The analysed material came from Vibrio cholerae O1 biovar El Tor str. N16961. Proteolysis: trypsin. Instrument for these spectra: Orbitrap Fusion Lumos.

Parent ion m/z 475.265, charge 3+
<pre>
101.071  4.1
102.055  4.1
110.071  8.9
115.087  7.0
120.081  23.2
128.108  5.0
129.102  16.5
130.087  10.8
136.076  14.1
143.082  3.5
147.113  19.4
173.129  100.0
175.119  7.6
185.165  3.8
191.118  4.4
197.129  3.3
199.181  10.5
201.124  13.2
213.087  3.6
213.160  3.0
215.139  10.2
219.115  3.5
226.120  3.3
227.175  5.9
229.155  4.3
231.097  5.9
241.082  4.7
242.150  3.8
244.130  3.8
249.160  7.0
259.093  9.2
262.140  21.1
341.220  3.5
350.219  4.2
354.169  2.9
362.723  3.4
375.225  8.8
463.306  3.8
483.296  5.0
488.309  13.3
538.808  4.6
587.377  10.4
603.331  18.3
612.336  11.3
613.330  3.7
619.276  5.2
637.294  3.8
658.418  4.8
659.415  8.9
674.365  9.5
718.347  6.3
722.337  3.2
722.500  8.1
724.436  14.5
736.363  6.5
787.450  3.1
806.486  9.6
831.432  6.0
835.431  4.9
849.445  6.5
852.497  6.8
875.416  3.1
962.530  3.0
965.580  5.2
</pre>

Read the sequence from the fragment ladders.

Precursor at m/z 475.265 and 3+, hence neutral mass 1422.773 Da.

y ladder from the C-terminus, baseline water + proton = 19.018:
y1 147.113: +128.095 = K
y2 262.140: +115.027 = D
y3 375.225: +113.085 = L/I
y4 488.309: +113.084 = L/I
y5 587.377: +99.068 = V
y6 724.436: +137.059 = H
y7 852.497: +128.061 = Q
y8 965.580: +113.083 = L/I
End of the y ladder to MH+: 458.20 = a stretch that the mass alone does not identify

So far the sequence reads (458.20 Da)LQHVLLDK, with masses in place of the unread parts. Mass does not tell L from I, so L stands for either.

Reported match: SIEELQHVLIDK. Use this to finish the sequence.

458.20 Da is SIEE, whose residues add up to 458.201.
Calculated mass 1422.772 Da; observed 1422.773 Da.

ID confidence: very high
Interpreted peaks: 147.11 y1; 262.14 y2; 375.23 y3; 488.31 y4; 587.38 y5; 724.44 y6; 362.72 y6^2; 852.50 y7; 965.58 y8; 483.30 y8^2; 612.34 y10^2; 201.12 b2; 129.10 y1-18; 130.09 y1-17; 244.13 y2-18; 538.81 y9-18^2; 603.33 y10-18^2; 173.13 a2; 185.17 int(VL-28); 199.18 int(LI-28); 213.16 int(VL); 227.18 int(LI); 231.10 int(EE-28); 241.08 int(EE-18); 242.15 int(LQ); 259.09 int(EE); 350.22 int(HVL); 463.31 int(HVLI); 101.07 Imm-Q; 102.06 Imm-E; 110.07 Imm-H